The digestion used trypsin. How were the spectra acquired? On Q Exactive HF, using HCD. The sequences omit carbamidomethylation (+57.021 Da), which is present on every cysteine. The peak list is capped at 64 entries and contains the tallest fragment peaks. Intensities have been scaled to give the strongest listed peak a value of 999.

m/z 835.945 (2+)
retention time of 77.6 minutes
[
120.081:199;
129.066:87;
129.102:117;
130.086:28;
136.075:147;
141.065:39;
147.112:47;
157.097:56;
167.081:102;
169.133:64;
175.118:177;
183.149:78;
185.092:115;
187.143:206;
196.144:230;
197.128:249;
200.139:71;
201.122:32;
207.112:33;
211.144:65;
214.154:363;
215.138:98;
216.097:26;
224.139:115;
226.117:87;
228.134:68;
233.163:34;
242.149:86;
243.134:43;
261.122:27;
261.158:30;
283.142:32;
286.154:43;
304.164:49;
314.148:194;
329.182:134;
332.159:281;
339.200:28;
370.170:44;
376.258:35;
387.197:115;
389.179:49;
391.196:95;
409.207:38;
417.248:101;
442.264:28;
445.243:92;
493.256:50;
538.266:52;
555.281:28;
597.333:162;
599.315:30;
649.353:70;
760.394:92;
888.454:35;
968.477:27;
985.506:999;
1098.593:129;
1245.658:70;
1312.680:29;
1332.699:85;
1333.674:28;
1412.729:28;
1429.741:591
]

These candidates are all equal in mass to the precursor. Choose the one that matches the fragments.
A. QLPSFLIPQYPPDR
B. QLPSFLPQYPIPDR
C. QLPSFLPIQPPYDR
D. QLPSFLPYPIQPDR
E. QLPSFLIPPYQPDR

Candidate B.

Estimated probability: 99%
Interpreted peaks: 120.081 imm. F, 136.075 imm. Y, 157.097 int(PS-28), 167.081 int(PS-18), 175.118 y_1, 183.149 int(LP-28), 185.092 int(PS), 211.144 int(LP), 214.154 a_2, 224.139 b_2-18, 226.117 int(PQ), 233.163 int(FL-28), 242.149 b_2, 261.122 int(YP), 261.158 int(FL), 314.148 int(PSF-18), 332.159 int(PSF), 339.200 b_3, 370.170 y_3-17, 387.197 y_3, 389.179 int(PQY), 409.207 b_4-17, 445.243 int(LPSF), 493.256 y_8^2, 597.333 y_5, 599.315 int(PQYPI), 760.394 y_6, 888.454 y_7, 968.477 y_8-17, 985.506 y_8, 1098.593 y_9, 1245.658 y_10, 1332.699 y_11, 1429.741 y_12